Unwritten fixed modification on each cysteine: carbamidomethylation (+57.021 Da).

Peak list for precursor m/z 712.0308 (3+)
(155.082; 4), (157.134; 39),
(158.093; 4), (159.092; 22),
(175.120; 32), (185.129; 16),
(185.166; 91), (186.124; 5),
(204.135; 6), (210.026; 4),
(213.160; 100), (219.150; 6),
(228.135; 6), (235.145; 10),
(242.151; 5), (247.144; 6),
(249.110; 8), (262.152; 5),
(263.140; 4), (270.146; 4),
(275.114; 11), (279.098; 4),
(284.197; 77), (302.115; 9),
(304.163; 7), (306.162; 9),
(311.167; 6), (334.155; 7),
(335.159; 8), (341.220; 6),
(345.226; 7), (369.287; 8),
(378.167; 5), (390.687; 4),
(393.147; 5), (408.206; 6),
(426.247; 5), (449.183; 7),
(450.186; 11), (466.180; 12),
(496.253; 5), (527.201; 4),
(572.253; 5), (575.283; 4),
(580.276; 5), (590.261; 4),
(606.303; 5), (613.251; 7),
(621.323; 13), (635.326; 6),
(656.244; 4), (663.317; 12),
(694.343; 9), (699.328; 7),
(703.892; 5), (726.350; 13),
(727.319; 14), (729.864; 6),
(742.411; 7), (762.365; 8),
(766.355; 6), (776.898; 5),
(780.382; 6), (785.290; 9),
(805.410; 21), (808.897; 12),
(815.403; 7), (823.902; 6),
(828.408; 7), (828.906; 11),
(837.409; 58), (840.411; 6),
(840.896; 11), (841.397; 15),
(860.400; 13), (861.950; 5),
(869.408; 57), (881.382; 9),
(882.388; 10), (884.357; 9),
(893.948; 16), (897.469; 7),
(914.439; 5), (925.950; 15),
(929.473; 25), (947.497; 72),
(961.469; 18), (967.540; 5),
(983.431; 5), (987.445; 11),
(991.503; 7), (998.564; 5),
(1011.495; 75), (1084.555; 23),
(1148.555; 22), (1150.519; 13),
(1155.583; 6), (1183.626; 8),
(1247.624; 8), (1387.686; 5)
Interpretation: VLAIGGTAGM[Oxidation]VHPSTGFM[Oxidation]ISR
Certainty: very high, 99%
Other candidates: n/a
Modified residues: oxidation on M10 and oxidation on M18
Monoisotopic mass: 2133.0711 Da
Error: -0.2 ppm
Backbone bonds with an ion: 10 of 20
Species: Chlamydomonas reinhardtii
Order not shown by the fragments: V1-L2, G6-M10, S14-I19
Assignments: 158.093 y1-NH3, 175.120 y1, 185.166 a2, 213.160 b2, 228.135 internal IGG, 242.151 internal AIG, 262.152 y2, 284.197 b3, 808.897 y16-CH4SO(2+), 837.409 y17-CH4SO(2+), 840.896 y16(2+), 841.397 y16(2+) isotope, 860.400 y17-H2O(2+), 869.408 y17(2+), 893.948 y18-CH4SO(2+), 914.439 y8, 925.950 y18(2+), 929.473 y19-CH4SO(2+), 947.497 y9-CH4SO, 961.469 y19(2+), 1011.495 y9, 1084.555 y10-CH4SO, 1148.555 y10, 1183.626 y11-CH4SO, 1247.624 y11, 1387.686 y13-CH4SO

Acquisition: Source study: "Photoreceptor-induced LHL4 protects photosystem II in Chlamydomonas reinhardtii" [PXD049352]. Source species: Chlamydomonas reinhardtii. Proteins were subjected to digestion with trypsin. The spectra were recorded on Orbitrap Exploris 480.